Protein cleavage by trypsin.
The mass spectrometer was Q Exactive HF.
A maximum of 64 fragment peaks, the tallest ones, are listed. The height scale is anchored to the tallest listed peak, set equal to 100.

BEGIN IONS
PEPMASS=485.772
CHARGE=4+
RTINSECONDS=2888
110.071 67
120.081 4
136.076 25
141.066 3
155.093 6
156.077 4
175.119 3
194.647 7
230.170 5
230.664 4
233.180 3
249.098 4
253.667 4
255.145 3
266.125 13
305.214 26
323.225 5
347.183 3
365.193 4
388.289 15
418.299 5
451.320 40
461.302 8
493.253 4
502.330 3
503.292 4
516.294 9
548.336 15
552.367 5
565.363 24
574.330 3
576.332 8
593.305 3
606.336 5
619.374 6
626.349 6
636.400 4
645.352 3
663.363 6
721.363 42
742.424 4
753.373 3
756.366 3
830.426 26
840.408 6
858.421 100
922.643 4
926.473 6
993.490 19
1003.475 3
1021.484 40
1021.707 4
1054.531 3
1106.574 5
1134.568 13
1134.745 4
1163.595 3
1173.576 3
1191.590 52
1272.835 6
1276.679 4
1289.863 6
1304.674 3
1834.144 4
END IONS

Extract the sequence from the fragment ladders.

The precursor ion at m/z 485.772 carries charge 4+, so its neutral mass is 1939.059 Da.

With water plus a proton (19.018) as the starting point, the y ladder from the C-terminus reads:
y1 451.320: +432.302 = K(+304.21)
y2 565.363: +114.043 = N
y3 636.400: +71.037 = A
Last y ion to whole peptide (MH+): 1303.67 = an unassigned stretch

b series (read from the N-terminus; start 1.007, a proton):
b2 266.125: +265.118 = a gap consistent with H + Q
b3 365.193: +99.068 = V
b4 493.253: +128.060 = Q
b5 606.336: +113.083 = L/I
b6 721.363: +115.027 = D
b7 858.421: +137.058 = H
b8 1021.484: +163.063 = Y
b9 1134.568: +113.084 = L/I
b10 1191.590: +57.022 = G
b11 1304.674: +113.084 = L/I
Last b -> MH+ - H2O (whole peptide): 617.38 = an unassigned stretch

Reading, N- to C-terminus: (265.118 Da)VQLDHYLGLANK[TMTpro] (unresolved stretches are given as masses). L = Leu or Ile.

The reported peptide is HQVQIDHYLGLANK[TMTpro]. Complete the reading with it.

265.118 = HQ (calculated 265.117)
The whole peptide comes to 1939.060 Da, against 1939.059 measured.

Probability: 0.99
Peak labels: 858.421 b7+ | 110.071 immonium H | 1191.590 b10+ | 721.363 b6+ | 451.320 y1+ | 1021.484 b8+ | 305.214 whole tag | 830.426 a7+ | 136.076 immonium Y | 565.363 y2+ | 993.490 a8+ | 548.336 y2-NH3+ | 266.125 b2+ | 1134.568 b9+ | 619.374 y3-NH3+ | 840.408 b7-H2O+ | 606.336 b5+ | 1106.574 a9+ | 1276.679 a11+ | 493.253 b4+ | 365.193 b3+ | 249.098 b2-NH3+ | 636.400 y3+ | 1173.576 b10-H2O+ | 1003.475 b8-H2O+ | 1304.674 b11+ | 1163.595 a10+ | 347.183 b3-H2O+